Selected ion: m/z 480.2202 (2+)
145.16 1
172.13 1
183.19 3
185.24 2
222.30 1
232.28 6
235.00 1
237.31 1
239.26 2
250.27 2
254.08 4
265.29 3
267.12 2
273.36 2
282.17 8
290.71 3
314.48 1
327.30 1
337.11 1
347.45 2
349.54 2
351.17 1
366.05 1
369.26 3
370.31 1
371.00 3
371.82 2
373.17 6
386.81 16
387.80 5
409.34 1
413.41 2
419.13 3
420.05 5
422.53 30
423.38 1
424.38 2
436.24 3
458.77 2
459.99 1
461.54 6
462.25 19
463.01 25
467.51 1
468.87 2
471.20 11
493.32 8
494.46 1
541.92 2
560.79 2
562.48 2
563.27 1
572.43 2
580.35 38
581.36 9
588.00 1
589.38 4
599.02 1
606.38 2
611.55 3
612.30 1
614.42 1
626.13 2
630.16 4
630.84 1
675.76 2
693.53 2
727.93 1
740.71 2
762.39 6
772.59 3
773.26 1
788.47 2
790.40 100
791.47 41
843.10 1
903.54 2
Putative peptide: VS(+79.97)LSGGFGR
Match probability: 99%
Modified residues: phosphorylation on S2
Elemental formula: C38H63N12O15P
Calculated monoisotopic mass: 958.4273 Da
Share of listed intensity explained: 21%
Bonds covered: 5 of 8
Residues whose order the peaks leave open: V1-S2, G6-F7, G8-R9
Annotation: 232.28 = y(2), 239.26 = a(2), 282.17 = b(3)-H3PO4, 290.71 = y(6)²⁺, 369.26 = b(4)-H3PO4, 370.31 = b(4)-H3PO4 isotope, 436.24 = y(4), 471.20 = p-H2O²⁺, 493.32 = y(5), 494.46 = y(5) isotope, 580.35 = y(6), 693.53 = y(7), 762.39 = y(8)-H3PO4

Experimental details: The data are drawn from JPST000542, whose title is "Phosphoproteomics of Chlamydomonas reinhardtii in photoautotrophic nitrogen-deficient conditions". Sample conditions: organism: Chlamydomonas reinhardtii; material: cells; medium: photoautotrophic, nitrogen-deficient, air with 5% CO2. Enzymatic digestion was performed using trypsin. MS instrument: LTQ Orbitrap. Fragments were measured at unit resolution, so match them within 0.5 m/z.